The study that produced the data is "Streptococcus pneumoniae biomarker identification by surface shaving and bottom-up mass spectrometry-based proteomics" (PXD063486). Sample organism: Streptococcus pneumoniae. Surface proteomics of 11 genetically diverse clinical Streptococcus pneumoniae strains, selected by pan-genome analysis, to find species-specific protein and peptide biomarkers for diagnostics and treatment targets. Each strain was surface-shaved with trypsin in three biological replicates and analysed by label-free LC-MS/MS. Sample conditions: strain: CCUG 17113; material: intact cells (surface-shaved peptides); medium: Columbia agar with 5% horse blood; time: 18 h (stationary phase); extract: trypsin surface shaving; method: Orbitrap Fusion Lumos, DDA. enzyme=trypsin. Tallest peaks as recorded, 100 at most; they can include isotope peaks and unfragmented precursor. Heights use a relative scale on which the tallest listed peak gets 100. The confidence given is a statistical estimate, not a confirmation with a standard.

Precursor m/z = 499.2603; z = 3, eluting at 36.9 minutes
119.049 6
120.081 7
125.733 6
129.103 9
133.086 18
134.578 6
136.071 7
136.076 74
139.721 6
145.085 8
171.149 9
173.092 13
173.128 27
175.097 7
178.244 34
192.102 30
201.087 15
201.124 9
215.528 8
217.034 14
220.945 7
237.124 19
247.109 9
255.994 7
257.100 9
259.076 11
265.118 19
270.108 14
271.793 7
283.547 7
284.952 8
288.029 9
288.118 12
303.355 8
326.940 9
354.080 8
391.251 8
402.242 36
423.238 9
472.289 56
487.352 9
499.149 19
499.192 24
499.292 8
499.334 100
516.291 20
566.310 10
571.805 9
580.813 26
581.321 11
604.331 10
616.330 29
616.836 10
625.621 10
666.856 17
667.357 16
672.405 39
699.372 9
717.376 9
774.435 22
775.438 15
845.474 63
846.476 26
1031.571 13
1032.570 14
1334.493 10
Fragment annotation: 604.33 y5+; 774.44 y7+; 845.47 y8+; 423.24 y8++; 1031.57 y10+; 516.29 y10++; 580.81 y11++; 616.33 y12++; 666.86 y13++; 265.12 b2+; 129.10 y1-H2O+; 571.81 y11-H2O++; 247.11 b2-H2O+; 237.12 a2+; 270.11 internal AES-H2O; 288.12 internal AES; 136.08 imm Y; 616.84 y12++ iso1; 667.36 y13++ iso1; 775.44 y7+ iso1; 846.48 y8+ iso1; 1032.57 y10+ iso1
Rank 1: YTAESVAAVKEAEK
Posterior probability: 99%
Alternative assignments: -
Formula: C65H106N16O24
Calculated monoisotopic mass: 1494.7566 Da
Share of listed intensity explained: 40%
Bonds covered: 7 of 13
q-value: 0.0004
Neutral mass: 1494.759 Da
Order taken from the database: S5-V6, A8-V9, K10-K14